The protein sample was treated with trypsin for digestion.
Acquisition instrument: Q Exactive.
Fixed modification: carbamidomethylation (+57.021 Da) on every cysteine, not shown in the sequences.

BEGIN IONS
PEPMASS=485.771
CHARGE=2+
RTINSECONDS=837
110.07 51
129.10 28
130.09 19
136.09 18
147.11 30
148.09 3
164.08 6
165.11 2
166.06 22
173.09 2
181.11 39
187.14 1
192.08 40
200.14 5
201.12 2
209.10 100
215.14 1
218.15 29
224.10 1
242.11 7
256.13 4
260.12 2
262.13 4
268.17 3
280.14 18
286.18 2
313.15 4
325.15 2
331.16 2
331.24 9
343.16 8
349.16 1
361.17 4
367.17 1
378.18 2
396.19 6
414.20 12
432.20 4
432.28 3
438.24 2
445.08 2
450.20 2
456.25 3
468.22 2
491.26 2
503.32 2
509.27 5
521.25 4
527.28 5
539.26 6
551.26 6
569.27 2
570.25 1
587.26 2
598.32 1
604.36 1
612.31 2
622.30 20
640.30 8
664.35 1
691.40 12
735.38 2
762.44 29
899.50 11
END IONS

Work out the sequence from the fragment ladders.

From precursor m/z 485.771 and charge 2+, the neutral mass comes to 969.527 Da.

Starting from water plus a proton (19.018), the y series reads from the C-terminus:
y1 147.11: +128.09 = K
y2 218.15: +71.04 = A
y3 331.24: +113.09 = L/I
y4 432.28: +101.04 = T
y5 503.32: +71.04 = A
y6 604.36: +101.04 = T
y7 691.40: +87.04 = S
y8 762.44: +71.04 = A
y9 899.50: +137.06 = H
MH+ minus the last y ion: 71.03 = A

b ions in order from the N-terminus, measured from a proton (1.007):
b2 209.10: +208.09 = a gap consistent with A + H
b3 280.14: +71.04 = A
b4 367.17: +87.03 = S
b5 468.22: +101.05 = T
b6 539.26: +71.04 = A
b7 640.30: +101.04 = T
What is left from the last b ion to MH+ less water: 312.22 = unidentified residues

Record: peptide AHASTATIAK, matched; mass 969.524 Da, calculated. The masses do not tell L from I, so that choice is not read from the ladders.

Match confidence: confident
Peak labels:
b2	209.10
immonium H	110.07
a2	181.11
y1	147.11
y2	218.15
y8	762.44
y1-H2O	129.10
b7-H2O	622.30
y1-NH3	130.09
b3	280.14
y7	691.40
y9	899.50
y3	331.24
b7	640.30
AST-H2O internal	242.11
b6	539.26
y2-H2O	200.14
b6-H2O	521.25
b3-H2O	262.13
STAT internal	361.17
y4	432.28
ATI-H2O internal	268.17
AST internal	260.12
ASTA internal	331.16
b5	468.22
a7	612.31
y2-NH3	201.12
b8-H2O	735.38
y5	503.32
TA internal	173.09
ATI internal	286.18
TI internal	215.14
y6	604.36
TI-CO internal	187.14
b4-H2O	349.16
b4	367.17